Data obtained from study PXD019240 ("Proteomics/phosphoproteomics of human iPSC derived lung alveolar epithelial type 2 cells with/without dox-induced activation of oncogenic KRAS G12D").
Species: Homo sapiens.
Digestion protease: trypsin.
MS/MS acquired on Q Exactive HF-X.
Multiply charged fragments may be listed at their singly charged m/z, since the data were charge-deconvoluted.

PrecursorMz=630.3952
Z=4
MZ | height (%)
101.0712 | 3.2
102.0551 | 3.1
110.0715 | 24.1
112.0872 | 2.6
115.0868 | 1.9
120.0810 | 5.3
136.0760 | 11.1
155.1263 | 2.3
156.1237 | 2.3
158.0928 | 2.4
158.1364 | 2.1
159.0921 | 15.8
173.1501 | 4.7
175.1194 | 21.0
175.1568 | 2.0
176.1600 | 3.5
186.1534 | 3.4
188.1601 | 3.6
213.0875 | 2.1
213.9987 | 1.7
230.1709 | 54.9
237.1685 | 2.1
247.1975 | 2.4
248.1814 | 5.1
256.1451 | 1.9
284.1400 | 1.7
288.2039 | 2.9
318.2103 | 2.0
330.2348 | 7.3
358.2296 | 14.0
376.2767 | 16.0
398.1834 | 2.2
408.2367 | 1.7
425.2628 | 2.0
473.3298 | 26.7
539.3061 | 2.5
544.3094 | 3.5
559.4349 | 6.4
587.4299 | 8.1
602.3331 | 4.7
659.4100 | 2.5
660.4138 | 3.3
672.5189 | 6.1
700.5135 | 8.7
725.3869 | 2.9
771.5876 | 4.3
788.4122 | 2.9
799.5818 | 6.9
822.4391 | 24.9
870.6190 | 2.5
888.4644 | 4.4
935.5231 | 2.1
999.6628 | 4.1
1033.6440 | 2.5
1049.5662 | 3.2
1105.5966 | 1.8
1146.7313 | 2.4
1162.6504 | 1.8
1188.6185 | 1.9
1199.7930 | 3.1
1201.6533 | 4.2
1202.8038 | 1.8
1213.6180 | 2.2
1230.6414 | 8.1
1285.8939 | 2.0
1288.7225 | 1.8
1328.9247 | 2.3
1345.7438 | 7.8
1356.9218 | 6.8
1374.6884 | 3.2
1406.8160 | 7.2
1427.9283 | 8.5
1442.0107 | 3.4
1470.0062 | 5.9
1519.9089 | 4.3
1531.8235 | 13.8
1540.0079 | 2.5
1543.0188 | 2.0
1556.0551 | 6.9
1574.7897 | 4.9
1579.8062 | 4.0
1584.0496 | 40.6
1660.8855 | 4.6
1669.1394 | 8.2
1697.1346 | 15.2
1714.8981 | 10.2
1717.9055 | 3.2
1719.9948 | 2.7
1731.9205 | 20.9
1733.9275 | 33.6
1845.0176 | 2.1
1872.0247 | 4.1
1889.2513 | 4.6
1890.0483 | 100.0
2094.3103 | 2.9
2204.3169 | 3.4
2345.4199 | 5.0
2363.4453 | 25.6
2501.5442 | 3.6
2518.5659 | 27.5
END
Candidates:
#1 (tmt)-K(tmt)LVAEK(tmt)LNIPWNHIR	almost certain
PTMs: a TMT 6/10/11-plex tag on the N-terminus, a TMT 6/10/11-plex tag on K1 and a TMT 6/10/11-plex tag on K6 | Precursor mass error: +0.0 ppm | Bonds covered: 14 of 14 | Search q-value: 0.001 | Precursor neutral mass: 2517.552 Da | Order not fixed by the main ion series: none
Ions assigned:
102.0551	E immonium
110.0715	H immonium
112.0872	R-NH3 immonium
158.0928	y1-NH3
159.0921	W immonium
175.1194	y1
230.1709	whole tag
288.2039	y2
398.1834	PWN internal
408.2367	y3-NH3
425.2628	y3
539.3061	y4
559.4349	a1
587.4299	b1
672.5189	a2
700.5135	b2
725.3869	y5
771.5876	a3
799.5818	b3
822.4391	y6
870.6190	b4
935.5231	y7
999.6628	b5
1049.5662	y8
1162.6504	y9
1328.9247	a6
1356.9218	b6
1442.0107	a7
1470.0062	b7
1519.9089	y10
1556.0551	a8
1584.0496	b8
1669.1394	a9
1697.1346	b9
1719.9948	y12
2094.3103	b12
2518.5659	precursor